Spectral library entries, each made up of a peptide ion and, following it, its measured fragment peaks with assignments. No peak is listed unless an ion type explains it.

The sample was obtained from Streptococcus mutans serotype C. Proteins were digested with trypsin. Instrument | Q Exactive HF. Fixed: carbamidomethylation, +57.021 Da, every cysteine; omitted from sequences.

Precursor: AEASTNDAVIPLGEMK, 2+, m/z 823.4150
129.103 7 = y1-H2O,
147.113 7 = y1,
173.092 17 = a2,
201.088 37 = b2,
272.124 7 = b3,
278.153 7 = y2,
397.208 8 = PLGE internal,
464.221 7 = y4,
674.353 100 = y6,
787.445 34 = y7,
886.500 17 = y8,
957.534 9 = y9,
1072.571 6 = y10
Assignment confidence: fairly high

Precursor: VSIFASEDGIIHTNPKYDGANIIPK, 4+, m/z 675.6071
187.108 18 = b2,
226.155 24 = y2-H2O,
244.165 100 = y2,
282.181 27 = b3-H2O,
288.132 7 = FAS-H2O internal,
306.144 9 = FAS internal,
348.190 8 = SIF internal,
357.249 6 = y3,
784.410 8 = y14^2+,
827.450 6 = y8,
840.958 5 = y15^2+,
841.455 7 = y15^2+ isotope,
925.999 8 = y17^2+,
972.513 10 = y9-H2O,
983.511 6 = y18^2+,
990.522 10 = y9,
1091.556 13 = y20^2+,
1127.071 6 = y21^2+,
1215.672 8 = y11
Assignment confidence: high